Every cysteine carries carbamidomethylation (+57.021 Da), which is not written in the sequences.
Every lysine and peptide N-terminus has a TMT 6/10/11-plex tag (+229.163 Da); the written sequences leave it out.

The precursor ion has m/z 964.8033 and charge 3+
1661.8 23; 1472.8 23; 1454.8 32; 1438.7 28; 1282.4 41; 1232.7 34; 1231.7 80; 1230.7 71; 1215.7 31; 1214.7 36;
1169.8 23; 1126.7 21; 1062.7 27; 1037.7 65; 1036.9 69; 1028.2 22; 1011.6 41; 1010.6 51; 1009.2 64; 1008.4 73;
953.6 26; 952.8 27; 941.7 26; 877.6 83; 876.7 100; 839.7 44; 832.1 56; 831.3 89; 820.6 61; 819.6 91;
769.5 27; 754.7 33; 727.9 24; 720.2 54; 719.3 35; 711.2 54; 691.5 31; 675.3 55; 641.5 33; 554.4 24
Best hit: GFSGLQGPPGSP(+15.99)GSPGEQGPSGASGPAGPR (confidence 15%); else GFSGLQGPP(+15.99)GSPGSPGEQGPSGASGPAGPR (confidence 10%); else GFSGLQGPPGSPGSP(+15.99)GEQGPSGASGPAGPR (confidence 10%); else other (confidence 65%)
Identified fragments (top candidate): {"b(7)": 876.7, "b(6)": 819.6, "b(6) 13C": 820.6, "y(12)": 1010.6, "y(12) 13C": 1011.6, "b(11)": 1214.7, "y(7)": 641.5, "b(11) 13C": 1215.7, "b(5)": 691.5, "y(9)": 769.5, "b(21)(2+)": 1062.7, "y(11)": 953.6, "y(6)": 554.4, "y(19)-NH3": 1661.8, "b(23)(2+)": 1126.7}

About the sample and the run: The sample under study is from Mus musculus. Proteins were proteolysed with trypsin. The spectra come from Orbitrap Fusion Lumos, and fragmentation was by CID. Low-resolution MS/MS; allow 0.5 m/z on fragment masses.